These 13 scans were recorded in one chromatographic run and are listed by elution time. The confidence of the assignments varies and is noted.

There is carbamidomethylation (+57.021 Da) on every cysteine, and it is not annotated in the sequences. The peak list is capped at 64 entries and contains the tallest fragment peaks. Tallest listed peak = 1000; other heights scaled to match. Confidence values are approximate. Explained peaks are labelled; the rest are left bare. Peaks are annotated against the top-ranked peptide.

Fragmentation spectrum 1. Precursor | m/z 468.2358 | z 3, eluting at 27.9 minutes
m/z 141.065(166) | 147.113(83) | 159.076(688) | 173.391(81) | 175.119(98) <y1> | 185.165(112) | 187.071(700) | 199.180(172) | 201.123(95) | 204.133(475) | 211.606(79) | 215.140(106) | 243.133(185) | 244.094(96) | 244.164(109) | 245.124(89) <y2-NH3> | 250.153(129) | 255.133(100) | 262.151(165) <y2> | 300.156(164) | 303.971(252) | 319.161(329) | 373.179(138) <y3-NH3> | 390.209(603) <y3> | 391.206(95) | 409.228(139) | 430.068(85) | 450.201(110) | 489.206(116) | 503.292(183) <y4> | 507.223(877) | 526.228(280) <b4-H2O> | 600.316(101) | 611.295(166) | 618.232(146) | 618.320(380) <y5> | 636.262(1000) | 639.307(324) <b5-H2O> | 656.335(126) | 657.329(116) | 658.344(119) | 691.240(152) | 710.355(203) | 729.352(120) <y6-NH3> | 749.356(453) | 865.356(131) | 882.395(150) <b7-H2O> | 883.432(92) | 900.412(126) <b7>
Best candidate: EERELQDIQSR (99%)
Modified residues: none; Precursor error: +0.5 ppm; Cleavages seen: 5 of 10; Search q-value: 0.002; Protein match: Glycoprotein M6Bb isoform 1 (gpm6bb, A0AB13A7D1); Precursor neutral mass: 1401.686 Da; Stretches of unproven order: E1-Q6

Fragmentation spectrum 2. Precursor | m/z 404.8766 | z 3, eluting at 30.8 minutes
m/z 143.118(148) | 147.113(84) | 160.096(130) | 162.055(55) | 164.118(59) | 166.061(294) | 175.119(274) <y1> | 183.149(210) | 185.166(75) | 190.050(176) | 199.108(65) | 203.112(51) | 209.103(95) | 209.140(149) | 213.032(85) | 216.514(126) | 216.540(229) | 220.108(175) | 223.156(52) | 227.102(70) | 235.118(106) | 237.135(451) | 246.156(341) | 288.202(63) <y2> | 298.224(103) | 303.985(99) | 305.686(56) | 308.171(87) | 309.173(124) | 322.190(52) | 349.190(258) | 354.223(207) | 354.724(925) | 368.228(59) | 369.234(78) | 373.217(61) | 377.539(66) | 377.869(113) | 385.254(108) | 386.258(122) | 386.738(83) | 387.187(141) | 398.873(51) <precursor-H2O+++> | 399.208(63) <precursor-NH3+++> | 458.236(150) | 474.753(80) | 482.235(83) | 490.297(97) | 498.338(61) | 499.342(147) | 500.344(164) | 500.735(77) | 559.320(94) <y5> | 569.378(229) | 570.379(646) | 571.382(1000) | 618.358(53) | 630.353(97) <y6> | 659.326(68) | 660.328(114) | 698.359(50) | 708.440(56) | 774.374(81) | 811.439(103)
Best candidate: QGM(ox)LHAGDVIR (25%) / anything else (75%)
Precursor neutral mass: 1211.608 Da

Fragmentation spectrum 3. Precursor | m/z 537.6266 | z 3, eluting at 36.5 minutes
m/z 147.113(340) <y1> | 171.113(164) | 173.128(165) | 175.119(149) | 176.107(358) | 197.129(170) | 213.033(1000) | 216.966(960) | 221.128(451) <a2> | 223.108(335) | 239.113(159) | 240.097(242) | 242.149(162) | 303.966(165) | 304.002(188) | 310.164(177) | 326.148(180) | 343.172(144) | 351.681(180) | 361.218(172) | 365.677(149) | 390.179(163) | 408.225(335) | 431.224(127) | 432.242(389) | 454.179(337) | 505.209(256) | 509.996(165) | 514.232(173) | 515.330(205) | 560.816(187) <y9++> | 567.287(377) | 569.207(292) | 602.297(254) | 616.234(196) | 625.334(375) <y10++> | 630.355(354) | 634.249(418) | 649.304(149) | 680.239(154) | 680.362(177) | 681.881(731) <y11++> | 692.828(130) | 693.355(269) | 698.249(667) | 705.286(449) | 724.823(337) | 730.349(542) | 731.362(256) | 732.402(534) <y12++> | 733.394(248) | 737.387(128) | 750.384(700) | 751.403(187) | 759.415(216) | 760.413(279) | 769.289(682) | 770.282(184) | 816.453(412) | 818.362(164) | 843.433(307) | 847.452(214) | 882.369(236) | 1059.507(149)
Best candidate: FTIENEHRQPVLK (80%) / anything else (20%)
Precursor neutral mass: 1609.858 Da

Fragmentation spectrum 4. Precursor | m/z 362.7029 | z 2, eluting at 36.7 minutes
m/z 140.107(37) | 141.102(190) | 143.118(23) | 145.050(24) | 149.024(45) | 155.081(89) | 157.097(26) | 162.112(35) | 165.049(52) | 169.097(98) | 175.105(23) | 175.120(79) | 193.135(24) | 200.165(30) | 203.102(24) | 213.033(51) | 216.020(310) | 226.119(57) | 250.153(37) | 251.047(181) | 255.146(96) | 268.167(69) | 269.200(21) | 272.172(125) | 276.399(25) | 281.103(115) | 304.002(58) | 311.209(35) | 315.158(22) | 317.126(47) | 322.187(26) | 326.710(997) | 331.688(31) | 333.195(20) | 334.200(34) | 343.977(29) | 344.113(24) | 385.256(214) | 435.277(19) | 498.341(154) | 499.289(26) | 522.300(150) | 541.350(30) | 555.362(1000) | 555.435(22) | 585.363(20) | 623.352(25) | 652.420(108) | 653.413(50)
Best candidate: unknown
Precursor neutral mass: 723.391 Da

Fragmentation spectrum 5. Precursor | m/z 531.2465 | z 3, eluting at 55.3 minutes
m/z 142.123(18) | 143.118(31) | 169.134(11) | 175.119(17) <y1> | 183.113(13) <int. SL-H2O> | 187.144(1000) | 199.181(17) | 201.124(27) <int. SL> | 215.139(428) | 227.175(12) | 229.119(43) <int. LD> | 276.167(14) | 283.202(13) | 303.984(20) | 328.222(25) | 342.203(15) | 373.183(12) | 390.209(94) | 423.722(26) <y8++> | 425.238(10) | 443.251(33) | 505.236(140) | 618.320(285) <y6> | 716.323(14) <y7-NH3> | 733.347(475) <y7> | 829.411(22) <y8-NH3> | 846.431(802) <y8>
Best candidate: CYFAFGLDDGSLAR (70%) / anything else (30%)
Precursor neutral mass: 1590.718 Da
Apparently also in the isolation window: TLLDIDNTR, charge 2, m/z 530.78; its peaks: 215.139: b2 | 276.167: y2 | 328.222: b3 | 390.209: y3 | 443.251: b4 | 505.236: y4

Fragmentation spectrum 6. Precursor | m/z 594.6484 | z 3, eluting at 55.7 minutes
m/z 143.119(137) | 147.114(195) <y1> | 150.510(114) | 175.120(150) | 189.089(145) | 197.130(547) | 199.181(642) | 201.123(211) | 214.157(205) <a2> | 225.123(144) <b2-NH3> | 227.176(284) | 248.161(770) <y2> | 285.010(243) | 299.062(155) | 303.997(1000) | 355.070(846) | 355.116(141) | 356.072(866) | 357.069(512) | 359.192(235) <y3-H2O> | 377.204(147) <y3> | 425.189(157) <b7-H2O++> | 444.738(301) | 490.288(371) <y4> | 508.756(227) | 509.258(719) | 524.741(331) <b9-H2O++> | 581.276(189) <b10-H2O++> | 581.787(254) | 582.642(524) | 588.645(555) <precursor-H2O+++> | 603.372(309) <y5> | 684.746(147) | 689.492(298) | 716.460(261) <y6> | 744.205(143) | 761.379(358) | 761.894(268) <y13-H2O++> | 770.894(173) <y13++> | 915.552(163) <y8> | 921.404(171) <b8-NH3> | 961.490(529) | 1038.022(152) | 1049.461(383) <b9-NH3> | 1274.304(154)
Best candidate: QLEEEHTAQIIIETK (99%)
Modified residues: none; Precursor error: +1.5 ppm; Cleavages seen: 8 of 14; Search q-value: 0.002; Protein match: Uncharacterized protein cngb1a isoform X1 (cngb1a, A0A8M3AS70); Precursor neutral mass: 1780.923 Da; Stretches of unproven order: Q1-L2, E3-T7, A8-Q9

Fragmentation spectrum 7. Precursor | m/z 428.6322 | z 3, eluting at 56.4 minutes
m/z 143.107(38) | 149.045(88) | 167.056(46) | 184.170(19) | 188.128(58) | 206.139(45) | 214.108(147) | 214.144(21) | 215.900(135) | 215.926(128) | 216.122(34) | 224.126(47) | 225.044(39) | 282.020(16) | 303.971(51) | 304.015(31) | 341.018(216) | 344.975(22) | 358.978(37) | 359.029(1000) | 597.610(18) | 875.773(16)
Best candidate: no confident match
Precursor neutral mass: 1282.875 Da

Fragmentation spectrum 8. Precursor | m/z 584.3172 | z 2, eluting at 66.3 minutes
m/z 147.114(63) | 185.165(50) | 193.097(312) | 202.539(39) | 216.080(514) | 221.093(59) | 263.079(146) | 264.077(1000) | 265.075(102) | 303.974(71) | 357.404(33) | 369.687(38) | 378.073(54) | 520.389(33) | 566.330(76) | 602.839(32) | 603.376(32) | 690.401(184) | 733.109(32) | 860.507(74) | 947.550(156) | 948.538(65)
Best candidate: no confident match
Precursor neutral mass: 1166.620 Da

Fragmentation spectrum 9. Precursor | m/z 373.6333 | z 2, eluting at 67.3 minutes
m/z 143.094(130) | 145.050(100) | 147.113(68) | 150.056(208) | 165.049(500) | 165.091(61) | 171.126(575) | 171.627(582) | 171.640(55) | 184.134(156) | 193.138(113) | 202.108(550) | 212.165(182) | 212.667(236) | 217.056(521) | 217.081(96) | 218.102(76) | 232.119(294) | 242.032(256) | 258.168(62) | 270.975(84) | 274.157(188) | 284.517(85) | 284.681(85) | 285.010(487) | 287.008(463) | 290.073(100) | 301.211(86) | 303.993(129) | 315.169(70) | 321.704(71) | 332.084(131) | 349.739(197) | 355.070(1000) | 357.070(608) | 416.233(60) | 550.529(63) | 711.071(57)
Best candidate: unidentified
Precursor neutral mass: 745.252 Da

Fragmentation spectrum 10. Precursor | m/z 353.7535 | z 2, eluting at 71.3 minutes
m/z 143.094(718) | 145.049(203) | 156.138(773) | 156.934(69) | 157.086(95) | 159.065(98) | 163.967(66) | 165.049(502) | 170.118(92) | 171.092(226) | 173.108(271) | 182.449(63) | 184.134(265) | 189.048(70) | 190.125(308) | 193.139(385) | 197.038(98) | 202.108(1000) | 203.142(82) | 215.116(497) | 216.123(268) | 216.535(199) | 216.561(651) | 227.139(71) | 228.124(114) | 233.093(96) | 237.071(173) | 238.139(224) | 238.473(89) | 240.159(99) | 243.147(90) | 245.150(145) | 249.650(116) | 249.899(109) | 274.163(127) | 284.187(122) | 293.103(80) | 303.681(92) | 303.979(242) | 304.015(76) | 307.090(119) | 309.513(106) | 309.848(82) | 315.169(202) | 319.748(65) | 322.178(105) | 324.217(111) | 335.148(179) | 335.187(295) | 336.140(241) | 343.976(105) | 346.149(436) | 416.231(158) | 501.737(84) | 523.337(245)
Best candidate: unknown
Precursor neutral mass: 705.492 Da

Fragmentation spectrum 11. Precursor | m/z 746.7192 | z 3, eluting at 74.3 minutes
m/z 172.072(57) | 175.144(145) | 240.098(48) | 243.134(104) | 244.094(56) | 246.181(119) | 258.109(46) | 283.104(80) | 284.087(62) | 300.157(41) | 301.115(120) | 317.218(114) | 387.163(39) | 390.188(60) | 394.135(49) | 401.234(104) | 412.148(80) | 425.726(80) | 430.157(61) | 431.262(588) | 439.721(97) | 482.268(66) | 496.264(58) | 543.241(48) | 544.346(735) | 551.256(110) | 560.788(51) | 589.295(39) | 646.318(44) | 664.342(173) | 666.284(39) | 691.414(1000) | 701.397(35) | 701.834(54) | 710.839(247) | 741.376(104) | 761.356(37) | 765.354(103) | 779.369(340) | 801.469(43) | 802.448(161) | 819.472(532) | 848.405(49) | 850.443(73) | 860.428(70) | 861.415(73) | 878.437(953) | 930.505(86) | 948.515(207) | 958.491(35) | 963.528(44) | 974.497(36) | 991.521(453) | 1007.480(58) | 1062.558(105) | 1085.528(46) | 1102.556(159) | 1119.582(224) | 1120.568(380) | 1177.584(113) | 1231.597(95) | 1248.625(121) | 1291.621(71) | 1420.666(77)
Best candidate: no reliable match
Precursor neutral mass: 2237.136 Da

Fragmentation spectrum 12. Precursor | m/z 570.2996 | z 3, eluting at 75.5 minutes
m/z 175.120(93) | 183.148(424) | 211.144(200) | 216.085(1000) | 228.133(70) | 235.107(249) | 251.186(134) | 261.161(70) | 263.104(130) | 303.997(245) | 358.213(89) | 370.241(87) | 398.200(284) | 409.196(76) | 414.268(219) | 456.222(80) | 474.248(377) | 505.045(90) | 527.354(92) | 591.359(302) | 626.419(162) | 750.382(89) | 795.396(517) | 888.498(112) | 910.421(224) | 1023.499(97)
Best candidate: unknown
Precursor neutral mass: 1707.877 Da

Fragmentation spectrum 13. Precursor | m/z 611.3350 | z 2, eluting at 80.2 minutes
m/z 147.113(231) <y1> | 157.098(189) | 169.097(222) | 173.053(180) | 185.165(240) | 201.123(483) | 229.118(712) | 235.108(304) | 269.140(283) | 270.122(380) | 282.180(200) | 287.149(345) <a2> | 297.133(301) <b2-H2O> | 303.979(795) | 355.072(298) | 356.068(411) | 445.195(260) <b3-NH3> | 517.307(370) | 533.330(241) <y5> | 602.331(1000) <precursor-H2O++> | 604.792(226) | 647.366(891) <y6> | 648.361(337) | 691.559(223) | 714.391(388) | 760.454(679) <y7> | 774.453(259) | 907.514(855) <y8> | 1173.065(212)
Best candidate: QWFINTATLK (95%)
Modified residues: none; Precursor error: +0.1 ppm; Cleavages seen: 5 of 9; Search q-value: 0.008; Protein match: isoleucine--tRNA ligase (iars2, F1QUQ0); Precursor neutral mass: 1220.655 Da; Stretches of unproven order: Q1-W2, T6-L9

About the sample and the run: The specimen is from Danio rerio. Study of the role of Bbs1/BBSome in zebrafish photoreceptor outer segment protein composition. Outer segments were mechanically isolated and sucrose-gradient enriched from adult (5 month) zygotic bbs1 mutants and wild-type sibling controls (4 pooled samples each) and analysed by label-free quantitative proteomics. Conditions of this sample: material: photoreceptor outer segments (retina); genotype: bbs1 knockout; time: adult, 5 months; extract: sucrose gradient enriched outer segments. The protease used was trypsin. Instrument: Q Exactive HF, HCD.